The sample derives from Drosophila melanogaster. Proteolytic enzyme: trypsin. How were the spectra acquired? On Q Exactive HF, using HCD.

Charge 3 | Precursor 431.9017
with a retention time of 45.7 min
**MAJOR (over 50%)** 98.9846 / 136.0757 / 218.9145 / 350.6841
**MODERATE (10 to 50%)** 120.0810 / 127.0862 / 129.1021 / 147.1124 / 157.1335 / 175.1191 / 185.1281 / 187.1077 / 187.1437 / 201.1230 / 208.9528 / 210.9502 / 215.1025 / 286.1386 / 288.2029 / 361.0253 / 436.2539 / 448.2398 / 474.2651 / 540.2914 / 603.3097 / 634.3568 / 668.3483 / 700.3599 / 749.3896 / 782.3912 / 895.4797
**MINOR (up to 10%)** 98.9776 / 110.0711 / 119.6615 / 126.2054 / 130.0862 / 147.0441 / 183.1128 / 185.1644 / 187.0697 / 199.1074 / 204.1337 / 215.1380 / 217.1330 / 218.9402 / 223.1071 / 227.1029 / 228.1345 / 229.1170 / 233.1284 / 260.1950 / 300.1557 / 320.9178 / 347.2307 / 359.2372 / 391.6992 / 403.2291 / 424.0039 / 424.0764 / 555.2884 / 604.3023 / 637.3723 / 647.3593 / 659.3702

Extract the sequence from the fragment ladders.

Charge 3+ and m/z 431.9017 put the neutral mass of the precursor at 1292.683 Da.

We read the y series from the C-terminus, starting from water plus a proton (19.018):
y1 175.1191: +156.1013 = R
y2 288.2029: +113.0838 = L/I
y3 403.2291: +115.0262 = D
y4 540.2914: +137.0623 = H
y5 668.3483: +128.0569 = Q
y6 782.3912: +114.0429 = N
y7 895.4797: +113.0885 = L/I
Delta mass, final y ion to intact peptide (MH+): 398.21 = a gap that this step does not resolve

In the b series, reading runs from the N-terminus and begins at a proton (1.007):
b2 185.1281: +184.1208 = a gap (could be A + L/I, in either order)
b3 300.1557: +115.0276 = D

Across the two ladders, b 300.1557 to the complement of y 895.4797: 99.06 = V

These steps get as far as [184.1208 Da]DVLNQHDLR, leaving the gaps open. L stands for leucine or isoleucine, which have the same mass.

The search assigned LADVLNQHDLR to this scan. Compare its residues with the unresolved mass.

184.1208 = LA (calculated 184.121)
Its calculated mass is 1292.684 Da, and the precursor gives 1292.683.

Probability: 0.99
Marked peaks: 110.0711 = Imm-H, 157.1335 = a2, 175.1191 = y1, 185.1281 = b2, 286.1386 = internal ADV, 288.2029 = y2, 300.1557 = b3, 391.6992 = y6^2, 403.2291 = y3, 448.2398 = y7^2, 540.2914 = y4, 555.2884 = y9^2, 668.3483 = y5, 782.3912 = y6, 895.4797 = y7